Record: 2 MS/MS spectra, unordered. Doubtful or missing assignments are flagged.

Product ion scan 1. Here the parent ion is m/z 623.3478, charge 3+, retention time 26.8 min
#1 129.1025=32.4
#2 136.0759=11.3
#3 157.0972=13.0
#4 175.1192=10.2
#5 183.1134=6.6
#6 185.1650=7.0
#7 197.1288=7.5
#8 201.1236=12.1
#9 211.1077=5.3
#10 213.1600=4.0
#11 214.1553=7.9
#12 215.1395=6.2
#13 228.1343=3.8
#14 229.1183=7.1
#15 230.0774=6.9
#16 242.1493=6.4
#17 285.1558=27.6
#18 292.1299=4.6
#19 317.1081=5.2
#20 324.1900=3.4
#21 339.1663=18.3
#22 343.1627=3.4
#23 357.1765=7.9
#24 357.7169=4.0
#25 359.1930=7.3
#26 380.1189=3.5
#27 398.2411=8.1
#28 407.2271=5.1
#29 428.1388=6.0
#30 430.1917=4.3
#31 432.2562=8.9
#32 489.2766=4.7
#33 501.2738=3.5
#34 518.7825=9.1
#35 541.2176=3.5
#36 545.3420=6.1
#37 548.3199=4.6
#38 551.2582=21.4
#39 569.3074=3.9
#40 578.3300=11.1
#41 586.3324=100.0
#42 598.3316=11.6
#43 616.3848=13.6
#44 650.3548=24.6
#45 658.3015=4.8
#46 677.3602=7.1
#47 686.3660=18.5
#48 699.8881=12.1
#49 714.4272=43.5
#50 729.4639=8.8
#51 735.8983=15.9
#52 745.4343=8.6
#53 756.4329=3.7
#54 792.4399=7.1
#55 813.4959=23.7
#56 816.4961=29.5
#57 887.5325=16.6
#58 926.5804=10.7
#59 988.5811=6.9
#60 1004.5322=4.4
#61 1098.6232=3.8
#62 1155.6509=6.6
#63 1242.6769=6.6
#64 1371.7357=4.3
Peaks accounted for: 586.3324 (y6) | 714.4272 (y7) | 129.1025 (VG-CO internal) | 285.1558 (y6-NH3²⁺) | 650.3548 (y14²⁺) | 813.4959 (y8) | 339.1663 (b3-H2O) | 157.0972 (VG internal) | 201.1236 (a2) | 699.8881 (y15²⁺) | 578.3300 (y12²⁺) | 926.5804 (y9) | 175.1192 (y1) | 432.2562 (y4) | 398.2411 (y8-H2O²⁺) | 214.1553 (QL-CO internal) | 357.1765 (b3) | 229.1183 (b2) | 185.1650 (LV-CO internal) | 230.0774 (GGD internal) | 1155.6509 (y12) | 1242.6769 (y13) | 242.1493 (QL internal) | 211.1077 (b2-H2O) | 317.1081 (SGGD internal) | 489.2766 (y5) | 213.1600 (LV internal) | 357.7169 (y7²⁺) | 569.3074 (y6-NH3) | 228.1343 (VQ internal) | 1098.6232 (y11) | 756.4329 (y16²⁺) | 343.1627 (GGDL internal)
Peptide matches: {"EVQLVGSGGDLVKPGGSLR": 0.75}

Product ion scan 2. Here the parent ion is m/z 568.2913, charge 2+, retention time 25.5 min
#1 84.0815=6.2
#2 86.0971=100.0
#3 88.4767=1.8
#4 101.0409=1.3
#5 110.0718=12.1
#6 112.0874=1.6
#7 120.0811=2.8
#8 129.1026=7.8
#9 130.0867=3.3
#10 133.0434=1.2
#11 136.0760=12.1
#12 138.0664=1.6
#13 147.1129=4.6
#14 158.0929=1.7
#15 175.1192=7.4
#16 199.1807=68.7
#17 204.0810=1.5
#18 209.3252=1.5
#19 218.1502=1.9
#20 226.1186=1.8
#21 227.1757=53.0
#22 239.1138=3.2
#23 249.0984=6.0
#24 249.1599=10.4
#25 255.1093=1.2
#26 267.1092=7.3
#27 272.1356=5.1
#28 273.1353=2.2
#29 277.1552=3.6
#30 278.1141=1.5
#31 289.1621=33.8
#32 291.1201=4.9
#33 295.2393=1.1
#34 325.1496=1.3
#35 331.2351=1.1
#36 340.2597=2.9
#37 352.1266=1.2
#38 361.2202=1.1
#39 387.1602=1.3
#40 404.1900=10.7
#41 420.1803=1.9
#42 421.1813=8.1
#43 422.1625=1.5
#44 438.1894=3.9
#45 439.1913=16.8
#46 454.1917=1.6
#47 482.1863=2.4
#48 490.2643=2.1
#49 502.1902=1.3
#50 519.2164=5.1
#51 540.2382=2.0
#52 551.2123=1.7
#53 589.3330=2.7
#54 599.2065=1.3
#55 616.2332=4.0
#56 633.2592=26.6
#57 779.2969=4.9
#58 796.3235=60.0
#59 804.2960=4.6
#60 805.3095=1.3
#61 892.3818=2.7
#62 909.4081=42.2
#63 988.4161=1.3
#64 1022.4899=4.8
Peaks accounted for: 86.0971 (imm. L/I) | 199.1807 (a2) | 796.3235 (y6) | 227.1757 (b2) | 909.4081 (y7) | 289.1621 (y2) | 633.2592 (y5) | 136.0760 (imm. Y) | 404.1900 (y3) | 249.1599 (IY-CO internal) | 175.1192 (y1) | 272.1356 (y2-NH3) | 519.2164 (y4) | 779.2969 (y6-NH3) | 1022.4899 (y8) | 616.2332 (y5-NH3) | 277.1552 (IY internal) | 340.2597 (b3) | 892.3818 (y7-NH3) | 158.0929 (y1-NH3) | 112.0874 (imm. R-NH3) | 278.1141 (YN internal) | 387.1602 (y3-NH3) | 502.1902 (y4-NH3)
Peptide matches: {"LLIYNDDNR": 0.75}

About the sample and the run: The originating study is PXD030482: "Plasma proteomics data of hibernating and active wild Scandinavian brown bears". Organism(s): Ursus arctos arctos. Plasma proteomics of wild subadult Scandinavian brown bears sampled during hibernation (winter) and in the active state (summer). Paired winter and summer samples from the same bears allow identification of proteins linked to hibernation physiology. Recorded for this sample: material: blood plasma (EDTA); extract: 50K MWCO filter permeate. The protease used was trypsin. Mass spectrometer: Q Exactive HF. Fragmentation method: HCD.